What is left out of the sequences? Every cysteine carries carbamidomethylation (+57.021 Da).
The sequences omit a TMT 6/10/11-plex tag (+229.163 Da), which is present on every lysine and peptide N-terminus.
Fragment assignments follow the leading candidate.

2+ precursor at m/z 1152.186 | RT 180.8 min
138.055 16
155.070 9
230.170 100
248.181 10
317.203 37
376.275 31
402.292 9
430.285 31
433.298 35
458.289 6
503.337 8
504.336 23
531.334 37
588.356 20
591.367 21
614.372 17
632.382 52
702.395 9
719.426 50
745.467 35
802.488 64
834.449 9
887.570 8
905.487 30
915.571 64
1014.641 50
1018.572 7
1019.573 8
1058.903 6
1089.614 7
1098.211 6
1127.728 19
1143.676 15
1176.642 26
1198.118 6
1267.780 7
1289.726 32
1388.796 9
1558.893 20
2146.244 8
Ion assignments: 376.275 y(1) +K, 433.298 y(2) +G, 504.336 y(3) +A, 591.367 y(4) +S, 719.426 y(5) +Q, 834.449 y(6) +D, 905.487 y(7) +A, 1018.572 y(8) +L, 1089.614 y(9) +A, 1176.642 y(10) +S, 1289.726 y(11) +I, 1388.796 y(12) +V, 1558.893 y(14) +GL, 317.203 b(1) +S, 430.285 b(2) +L, 531.334 b(3) +T, 632.382 b(4) +T, 745.467 b(5) +L, 802.488 b(6) +G, 915.571 b(7) +L, 1014.641 b(8) +V, 1127.728 b(9) +I, 702.395 y(5)-NH3, 614.372 b(4)-H2O, 1267.780 b(11)-H2O, 402.292 a(2), 503.337 a(3), 887.570 a(7), 1143.676 precursor-NH3^2+, 230.170 tag ion, 1019.573 y(8) 13C
Candidate: SLTTLGLVISALADQSAGK [99%]
Mods: only the fixed ones
Formula: C96[13C]8H181N23[15N]2O32
Theoretical neutral mass: 2302.3514 Da
Share of listed intensity explained: 91%
Bond coverage: 18 of 18
From protein: Kinesin-like protein KIF13B (KIF13B, Q9NQT8)
Organism: Homo sapiens
Order taken from the database: none

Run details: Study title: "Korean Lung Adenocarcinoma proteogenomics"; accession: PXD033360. Organism of origin: Homo sapiens. The sample was digested using trypsin. Spectra were recorded on Q Exactive using HCD fragmentation.